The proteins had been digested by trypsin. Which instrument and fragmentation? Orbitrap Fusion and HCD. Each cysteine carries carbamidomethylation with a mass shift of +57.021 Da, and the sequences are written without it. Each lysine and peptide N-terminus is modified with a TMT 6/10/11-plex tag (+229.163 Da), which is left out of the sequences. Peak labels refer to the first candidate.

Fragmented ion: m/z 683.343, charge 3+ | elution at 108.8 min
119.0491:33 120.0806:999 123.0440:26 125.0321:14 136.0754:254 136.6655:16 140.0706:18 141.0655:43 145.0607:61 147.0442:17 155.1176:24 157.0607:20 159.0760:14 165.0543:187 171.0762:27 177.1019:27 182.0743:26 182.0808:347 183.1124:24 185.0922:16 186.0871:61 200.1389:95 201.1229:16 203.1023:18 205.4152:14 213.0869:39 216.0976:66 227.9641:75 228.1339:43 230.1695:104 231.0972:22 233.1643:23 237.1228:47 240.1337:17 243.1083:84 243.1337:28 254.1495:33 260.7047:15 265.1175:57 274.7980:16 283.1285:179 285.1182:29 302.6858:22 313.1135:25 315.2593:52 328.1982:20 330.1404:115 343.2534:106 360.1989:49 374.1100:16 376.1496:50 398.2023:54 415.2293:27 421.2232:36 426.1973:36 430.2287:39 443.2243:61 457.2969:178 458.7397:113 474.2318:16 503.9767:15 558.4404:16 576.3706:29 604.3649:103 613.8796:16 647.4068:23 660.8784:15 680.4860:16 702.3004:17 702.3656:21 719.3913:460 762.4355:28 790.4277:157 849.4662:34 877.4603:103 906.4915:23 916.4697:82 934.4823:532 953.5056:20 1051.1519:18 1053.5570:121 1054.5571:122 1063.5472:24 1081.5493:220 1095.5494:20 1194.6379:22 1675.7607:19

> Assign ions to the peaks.
y1 = 182.08 | y2 = 283.13 | b1 = 343.25 | b2 = 457.30 | b3 = 604.36 | b4 = 719.39 | b5 = 790.43 | b6 = 877.46 | b7 = 934.48 | b8 = 1081.55 | b9 = 1194.64 | y2-H2O = 265.12 | b4-NH3 = 702.37 | b7-H2O = 916.47 | b8-H2O = 1063.55 | a1 = 315.26 | a3 = 576.37 | a5 = 762.44 | a6 = 849.47 | a7 = 906.49 | a8 = 1053.56 | internal-AS-H2O = 141.07 | internal-SG = 145.06 | internal-AS = 159.08 | internal-IS-H2O = 183.11 | internal-AN = 186.09 | internal-NI-CO = 200.14 | internal-IS = 201.12 | internal-ET-CO = 203.10 | internal-ET-H2O = 213.09 | internal-ASG = 216.10 | internal-NI = 228.13 | internal-ET = 231.10 | internal-GAN = 243.11 | internal-IE = 243.13 | internal-SGAN = 330.14 | immonium F = 120.08 | immonium Y = 136.08 | intact tag = 230.17 | a8 isotope = 1054.56

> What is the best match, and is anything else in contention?
INFDASGFISGANIETY
Match confidence: 99%
Runners-up: n/a

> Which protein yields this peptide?
Myosin heavy chain, non-muscle (zip, Q99323), residues 340 to 356; the same sequence is also encoded elsewhere (other genes: 2).

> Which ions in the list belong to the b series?
b1, b2, b3, b4, b5, b6, b7, b8 and b9.

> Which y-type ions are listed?
y1 and y2.

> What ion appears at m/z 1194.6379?
The ion b9 accounts for m/z 1194.6379: the first 9 residues (INFDASGFI), charge 1+.